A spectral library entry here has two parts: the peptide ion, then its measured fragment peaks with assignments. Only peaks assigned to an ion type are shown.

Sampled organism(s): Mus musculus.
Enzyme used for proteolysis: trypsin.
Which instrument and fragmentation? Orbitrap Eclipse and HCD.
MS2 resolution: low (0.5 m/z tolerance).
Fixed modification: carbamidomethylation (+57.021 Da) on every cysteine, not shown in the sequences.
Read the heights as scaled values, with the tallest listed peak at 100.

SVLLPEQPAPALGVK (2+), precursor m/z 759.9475
ion 187.1: 52 [b2]
ion 282.2: 7 [b3-H2O]
ion 300.2: 100 [b3]
ion 413.2: 8 [b4]
ion 553.8: 59 [y11++]
ion 584.3: 14 [y6]
ion 610.4: 22 [y12++]
ion 752.6: 63 [y8]
ion 880.5: 10 [y9]
ion 1009.6: 10 [y10]
ion 1032.7: 16 [b10]
Match confidence: confident, 99%

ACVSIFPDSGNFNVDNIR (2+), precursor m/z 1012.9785
ion 204.1: 25 [a2]
ion 232.1: 100 [b2]
ion 288.2: 25 [y2]
ion 331.2: 44 [b3]
ion 400.2: 96 [b4-H2O]
ion 402.4: 52 [y3]
ion 674.2: 53 [y12++]
ion 730.4: 25 [y6]
ion 877.6: 31 [y7]
ion 991.5: 24 [y8]
ion 1004.0: 32 [parent-H2O++]
Match confidence: confident, 99%